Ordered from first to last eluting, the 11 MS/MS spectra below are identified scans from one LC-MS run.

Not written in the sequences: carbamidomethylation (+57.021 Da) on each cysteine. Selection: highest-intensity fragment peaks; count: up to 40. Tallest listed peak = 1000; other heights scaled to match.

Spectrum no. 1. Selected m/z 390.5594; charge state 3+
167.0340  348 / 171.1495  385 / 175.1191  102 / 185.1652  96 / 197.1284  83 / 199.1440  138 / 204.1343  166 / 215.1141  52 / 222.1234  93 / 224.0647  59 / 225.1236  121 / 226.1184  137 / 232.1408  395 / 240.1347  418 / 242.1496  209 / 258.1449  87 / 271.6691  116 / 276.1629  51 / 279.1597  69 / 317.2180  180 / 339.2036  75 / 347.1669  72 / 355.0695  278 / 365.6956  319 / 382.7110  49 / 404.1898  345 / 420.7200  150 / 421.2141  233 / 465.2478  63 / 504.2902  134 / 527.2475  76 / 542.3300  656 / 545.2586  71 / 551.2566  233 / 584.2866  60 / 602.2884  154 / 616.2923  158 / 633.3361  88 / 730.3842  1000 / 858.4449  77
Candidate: VVLQPESNRK
How sure: near certain
Alternative assignments: none in contention
From protein: 7-carboxy-7-deazaguanine synthase (queE, O67826)
Species: Aquifex aeolicus
Matched peaks: y6 at 730.38 | a2 at 171.15 | y6++ at 365.70 | y7-NH3++ at 421.21 | y7-H2O++ at 420.72 | b2 at 199.14 | y4 at 504.29 | y5 at 633.34 | y7 at 858.44 | int LQP at 339.20
Looks chimeric with: KEAESAFGDGR (3+, m/z 389.52): y1 at 175.12 | y2 at 232.14 | b2 at 258.14 | y3 at 347.17 | y4 at 404.19 | b5 at 545.26 | y5 at 551.26 | b6 at 616.29

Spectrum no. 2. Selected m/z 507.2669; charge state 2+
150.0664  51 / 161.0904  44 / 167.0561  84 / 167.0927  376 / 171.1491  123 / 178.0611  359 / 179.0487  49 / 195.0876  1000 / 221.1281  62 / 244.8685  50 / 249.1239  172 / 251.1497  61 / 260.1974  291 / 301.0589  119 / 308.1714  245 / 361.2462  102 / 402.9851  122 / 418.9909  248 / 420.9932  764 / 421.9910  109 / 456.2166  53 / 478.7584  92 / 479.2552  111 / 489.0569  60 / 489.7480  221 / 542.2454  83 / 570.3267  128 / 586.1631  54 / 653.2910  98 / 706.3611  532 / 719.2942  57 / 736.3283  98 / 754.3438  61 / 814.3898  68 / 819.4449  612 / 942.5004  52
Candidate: GHLSEETLK
How sure: near certain
Alternative assignments: none in contention
From protein: Isoleucine--tRNA ligase (ileS, O66651)
Species: Aquifex aeolicus
Matched peaks: b2 at 195.09 | y7 at 819.44 | y6 at 706.36 | a2 at 167.09 | y2 at 260.20 | b3 at 308.17 | y3 at 361.25 | b6 at 653.29 | b7-H2O at 736.33 | y8++ at 478.76 | b7 at 754.34 | int HL at 251.15

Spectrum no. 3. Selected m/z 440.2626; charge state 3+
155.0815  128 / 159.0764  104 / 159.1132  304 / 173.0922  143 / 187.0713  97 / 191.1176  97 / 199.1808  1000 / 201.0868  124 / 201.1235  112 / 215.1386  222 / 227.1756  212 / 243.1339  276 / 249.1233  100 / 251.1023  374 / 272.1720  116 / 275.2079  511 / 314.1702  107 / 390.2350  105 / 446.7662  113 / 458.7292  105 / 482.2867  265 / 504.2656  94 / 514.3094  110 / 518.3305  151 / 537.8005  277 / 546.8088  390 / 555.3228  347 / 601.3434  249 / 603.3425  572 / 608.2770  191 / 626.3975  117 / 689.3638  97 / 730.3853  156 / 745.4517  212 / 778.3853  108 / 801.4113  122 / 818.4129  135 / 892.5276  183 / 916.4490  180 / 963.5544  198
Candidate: ILEAFNIKDKK
How sure: near certain
Alternative assignments: none in contention
From protein: Polyribonucleotide nucleotidyltransferase (pnp, O66593)
Species: Aquifex aeolicus
Matched peaks: a2 at 199.18 | y10++ at 603.34 | y2 at 275.21 | y9++ at 546.81 | y9-H2O++ at 537.80 | int LE at 243.13 | y8++ at 482.29 | int LE-CO at 215.14 | y6 at 745.45 | b2 at 227.18 | y8 at 963.55 | y7 at 892.53 | y4 at 518.33 | int EA-CO at 173.09 | int EA at 201.09 | y7++ at 446.77 | int LEA at 314.17 | y3 at 390.24

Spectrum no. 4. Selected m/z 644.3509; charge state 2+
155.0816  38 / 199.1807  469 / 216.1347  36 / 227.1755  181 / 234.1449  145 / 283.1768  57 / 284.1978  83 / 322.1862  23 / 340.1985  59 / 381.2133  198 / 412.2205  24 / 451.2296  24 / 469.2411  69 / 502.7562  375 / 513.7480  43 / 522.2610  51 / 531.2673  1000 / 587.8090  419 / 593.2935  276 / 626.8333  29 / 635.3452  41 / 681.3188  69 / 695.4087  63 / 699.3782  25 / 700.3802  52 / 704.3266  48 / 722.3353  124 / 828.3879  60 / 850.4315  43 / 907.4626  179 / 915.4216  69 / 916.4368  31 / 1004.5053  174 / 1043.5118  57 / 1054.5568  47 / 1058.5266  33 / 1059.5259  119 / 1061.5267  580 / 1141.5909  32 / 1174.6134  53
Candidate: ILGPGKEPDFSK
How sure: near certain
Alternative assignments: none in contention
From protein: Pyruvate carboxylase c-terminal domain (pycA, O67484)
Species: Aquifex aeolicus
Matched peaks: y10++ at 531.27 | y10 at 1061.53 | a2 at 199.18 | y11++ at 587.81 | y9++ at 502.76 | y5 at 593.29 | y3 at 381.21 | b2 at 227.18 | y9 at 1004.51 | y2 at 234.14 | y6 at 722.34 | b3 at 284.20 | b7 at 695.41 | int GPGK at 340.20 | int PGK at 283.18 | y10-H2O at 1043.51 | y11 at 1174.61 | y10-H2O++ at 522.26 | y6-H2O at 704.33 | b10 at 1054.56 | y7 at 850.43 | precursor-H2O++ at 635.35 | int GP at 155.08 | y2-H2O at 216.13 | b11 at 1141.59 | int PGKE at 412.22

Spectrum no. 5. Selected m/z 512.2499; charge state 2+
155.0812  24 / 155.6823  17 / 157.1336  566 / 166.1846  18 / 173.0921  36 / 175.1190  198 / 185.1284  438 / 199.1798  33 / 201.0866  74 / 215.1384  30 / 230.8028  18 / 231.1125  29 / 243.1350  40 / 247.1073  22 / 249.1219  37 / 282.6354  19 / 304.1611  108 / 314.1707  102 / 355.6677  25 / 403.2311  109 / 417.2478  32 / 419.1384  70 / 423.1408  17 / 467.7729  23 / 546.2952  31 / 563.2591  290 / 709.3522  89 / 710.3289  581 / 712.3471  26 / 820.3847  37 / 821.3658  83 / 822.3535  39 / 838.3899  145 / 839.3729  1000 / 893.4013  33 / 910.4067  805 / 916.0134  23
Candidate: IAEFCVER
How sure: near certain
Alternative assignments: none in contention
From protein: Probable aspartate/prephenate aminotransferase (aspC, O67781)
Species: Aquifex aeolicus
Matched peaks: y6 at 839.37 | y7 at 910.41 | y5 at 710.33 | a2 at 157.13 | b2 at 185.13 | y4 at 563.26 | y1 at 175.12 | y3 at 403.23 | y2 at 304.16 | b3 at 314.17 | y6-H2O at 821.37 | int AE at 201.09 | int AE-CO at 173.09 | y5++ at 355.67

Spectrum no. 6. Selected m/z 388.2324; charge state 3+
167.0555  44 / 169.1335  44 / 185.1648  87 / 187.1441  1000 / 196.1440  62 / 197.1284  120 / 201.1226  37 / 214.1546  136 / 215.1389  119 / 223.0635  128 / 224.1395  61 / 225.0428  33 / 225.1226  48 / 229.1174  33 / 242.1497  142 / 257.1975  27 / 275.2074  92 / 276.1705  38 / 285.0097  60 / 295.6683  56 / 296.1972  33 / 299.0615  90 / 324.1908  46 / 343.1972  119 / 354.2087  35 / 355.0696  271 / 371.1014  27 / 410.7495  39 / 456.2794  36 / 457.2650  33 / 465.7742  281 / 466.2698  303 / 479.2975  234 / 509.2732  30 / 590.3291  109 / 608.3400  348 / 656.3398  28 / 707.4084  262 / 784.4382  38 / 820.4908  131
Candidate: TLQLVEGFKK
How sure: near certain
Alternative assignments: none in contention
From protein: DNA-directed RNA polymerase subunit beta' (rpoC, O67763)
Species: Aquifex aeolicus
Matched peaks: a2 at 187.14 | y5 at 608.34 | y8-NH3++ at 466.27 | y8-H2O++ at 465.77 | y6 at 707.41 | y4 at 479.30 | int LQ at 242.15 | int LQ-CO at 214.15 | y7 at 820.49 | b2-H2O at 197.13 | b2 at 215.14 | b3 at 343.20 | y5-H2O at 590.33 | y2 at 275.21 | y5-H2O++ at 295.67 | y7++ at 410.75 | int FK at 276.17 | int VE-CO at 201.12 | b4 at 456.28 | y6++ at 354.21 | int VE at 229.12 | y2-H2O at 257.20

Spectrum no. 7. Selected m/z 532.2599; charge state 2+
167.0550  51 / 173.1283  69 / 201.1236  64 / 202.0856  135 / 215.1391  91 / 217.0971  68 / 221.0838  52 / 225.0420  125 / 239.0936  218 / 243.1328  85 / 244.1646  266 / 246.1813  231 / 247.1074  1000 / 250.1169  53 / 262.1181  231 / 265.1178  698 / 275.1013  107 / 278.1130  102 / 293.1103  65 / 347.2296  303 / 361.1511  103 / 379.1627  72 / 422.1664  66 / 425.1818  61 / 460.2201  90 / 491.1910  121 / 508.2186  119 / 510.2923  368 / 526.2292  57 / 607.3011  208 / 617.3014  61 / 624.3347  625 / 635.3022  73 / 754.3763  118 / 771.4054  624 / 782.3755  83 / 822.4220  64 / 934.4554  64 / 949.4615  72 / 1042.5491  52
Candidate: EYFNYTVK
How sure: near certain
Alternative assignments: none in contention
From protein: Uncharacterized HTH-type transcriptional regulator aq_603 (aq_603, O66861)
Species: Aquifex aeolicus
Matched peaks: a2 at 265.12 | y5 at 624.33 | y6 at 771.41 | y4 at 510.29 | y3 at 347.23 | int FN at 262.12 | y2 at 246.18 | y5-NH3 at 607.30 | y6-NH3 at 754.38 | b2-H2O at 275.10 | int NYT-H2O at 361.15 | int NY at 278.11 | int NYT at 379.16 | int TV-CO at 173.13 | b3-H2O at 422.17 | b2 at 293.11 | int TV at 201.12 | y7 at 934.46 | int YFN at 425.18 | int FNYT at 526.23 | int NY-CO at 250.12

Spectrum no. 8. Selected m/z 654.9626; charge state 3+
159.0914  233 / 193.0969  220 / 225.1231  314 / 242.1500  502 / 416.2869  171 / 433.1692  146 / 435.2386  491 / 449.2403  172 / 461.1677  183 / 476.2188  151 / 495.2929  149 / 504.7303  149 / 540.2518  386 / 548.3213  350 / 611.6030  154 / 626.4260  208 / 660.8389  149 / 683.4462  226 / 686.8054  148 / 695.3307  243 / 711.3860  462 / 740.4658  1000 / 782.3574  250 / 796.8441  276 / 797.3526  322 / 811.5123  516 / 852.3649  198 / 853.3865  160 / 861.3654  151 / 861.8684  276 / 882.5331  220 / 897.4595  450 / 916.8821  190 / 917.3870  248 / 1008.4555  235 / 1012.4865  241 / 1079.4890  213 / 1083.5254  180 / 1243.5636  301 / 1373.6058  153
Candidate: LQEGYECADWYICKK
How sure: near certain
Alternative assignments: none in contention
From protein: Peroxiredoxin (aq_858, O67024)
Species: Aquifex aeolicus
Matched peaks: b2 at 242.15 | y3 at 435.24 | y5 at 711.39 | y6 at 897.46 | y4 at 548.32 | y12++ M+1 at 797.35 | b2-NH3 at 225.12 | y9 at 1243.56 | y12++ at 796.84 | y13++ M+1 at 861.87 | y14-NH3++ M+1 at 917.39 | y7 at 1012.49 | imm(W) at 159.09 | y13-H2O++ at 852.36 | y14-NH3++ at 916.88 | y8 at 1083.53 | y6++ at 449.24 | y13++ at 861.37 | y10++ at 686.81

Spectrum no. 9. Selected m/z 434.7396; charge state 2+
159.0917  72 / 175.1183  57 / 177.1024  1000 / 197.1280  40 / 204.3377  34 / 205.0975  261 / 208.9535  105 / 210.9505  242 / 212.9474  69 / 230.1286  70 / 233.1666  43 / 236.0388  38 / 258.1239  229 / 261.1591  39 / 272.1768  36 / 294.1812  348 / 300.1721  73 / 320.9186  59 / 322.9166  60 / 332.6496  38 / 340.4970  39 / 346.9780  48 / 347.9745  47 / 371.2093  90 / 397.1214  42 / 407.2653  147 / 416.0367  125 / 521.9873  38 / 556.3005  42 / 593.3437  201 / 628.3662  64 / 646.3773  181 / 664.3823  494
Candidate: GFAWLFK
How sure: near certain
Alternative assignments: none in contention
From protein: 4-hydroxy-3-methylbut-2-en-1-yl diphosphate synthase (flavodoxin) (ispG, O67496)
Species: Aquifex aeolicus
Matched peaks: a2 at 177.10 | y5 at 664.38 | y2 at 294.18 | b2 at 205.10 | b3-H2O at 258.12 | y4 at 593.34 | y3 at 407.27 | int AWL at 371.21 | int WL at 300.17 | imm(W) at 159.09 | int LF-CO at 233.17 | int LF at 261.16 | int WL-CO at 272.18

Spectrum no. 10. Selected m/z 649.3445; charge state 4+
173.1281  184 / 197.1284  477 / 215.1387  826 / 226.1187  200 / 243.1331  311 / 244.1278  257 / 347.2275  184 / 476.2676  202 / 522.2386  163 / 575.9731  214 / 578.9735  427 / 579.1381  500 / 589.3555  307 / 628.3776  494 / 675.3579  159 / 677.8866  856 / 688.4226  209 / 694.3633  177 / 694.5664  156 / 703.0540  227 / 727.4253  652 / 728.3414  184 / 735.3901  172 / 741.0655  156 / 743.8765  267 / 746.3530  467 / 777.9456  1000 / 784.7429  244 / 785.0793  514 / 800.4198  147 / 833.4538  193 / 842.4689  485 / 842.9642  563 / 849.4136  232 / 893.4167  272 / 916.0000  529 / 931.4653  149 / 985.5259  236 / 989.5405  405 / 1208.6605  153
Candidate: ELMDKFFETVNRPEGLVLETVK
How sure: near certain
Alternative assignments: none in contention
From protein: Isoleucine--tRNA ligase (ileS, O66651)
Species: Aquifex aeolicus
Matched peaks: y14++ at 777.95 | y12++ at 677.89 | a2 at 215.14 | y13++ at 727.43 | y15++ M+1 at 842.96 | y16++ at 916.00 | y20+++ M+1 at 785.08 | y15++ at 842.47 | b6-H2O at 746.35 | y17++ at 989.54 | b2 at 243.13 | y5 at 589.36 | b7-H2O at 893.42 | int DK at 244.13 | y20+++ at 784.74 | y6 at 688.42 | y4 at 476.27 | y15-H2O++ at 833.45 | y3 at 347.23 | int MDKF at 522.24 | y19+++ at 741.07

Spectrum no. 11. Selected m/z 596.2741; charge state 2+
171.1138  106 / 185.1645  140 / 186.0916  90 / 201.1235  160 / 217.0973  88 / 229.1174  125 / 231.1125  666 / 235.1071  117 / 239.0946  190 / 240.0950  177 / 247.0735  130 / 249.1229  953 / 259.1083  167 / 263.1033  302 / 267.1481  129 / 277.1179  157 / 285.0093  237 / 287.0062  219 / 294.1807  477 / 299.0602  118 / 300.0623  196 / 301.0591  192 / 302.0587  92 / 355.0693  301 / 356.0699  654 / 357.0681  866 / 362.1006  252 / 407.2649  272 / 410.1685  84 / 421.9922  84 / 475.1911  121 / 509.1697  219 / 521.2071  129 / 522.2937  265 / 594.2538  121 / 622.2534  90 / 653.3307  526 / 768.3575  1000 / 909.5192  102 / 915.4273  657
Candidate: EFFDMDLFK
How sure: near certain
Alternative assignments: none in contention
Matched peaks: y6 at 768.36 | a2 at 249.12 | y7 at 915.43 | y5 at 653.33 | y2 at 294.18 | int FD at 263.10 | y3 at 407.26 | y4 at 522.29 | int DMD at 362.10 | int FDMD at 509.17 | b2-H2O at 259.11 | int DL-CO at 201.12 | b2 at 277.12 | int DM at 247.07 | b4-H2O at 521.21 | int DL at 229.12 | int FD-CO at 235.11 | int FFD at 410.17

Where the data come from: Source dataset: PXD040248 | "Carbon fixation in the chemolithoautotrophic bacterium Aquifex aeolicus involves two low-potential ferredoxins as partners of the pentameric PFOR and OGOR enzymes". This one is from Aquifex aeolicus. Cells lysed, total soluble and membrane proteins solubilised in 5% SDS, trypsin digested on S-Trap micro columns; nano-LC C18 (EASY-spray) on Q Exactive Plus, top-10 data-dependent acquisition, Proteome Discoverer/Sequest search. Conditions of this sample: strain: VF5; material: cells; medium: SME mineral medium with H2/CO2 and thiosulfate; time: late exponential phase; extract: soluble fraction. Protease for the digest: trypsin. Fragmented by HCD.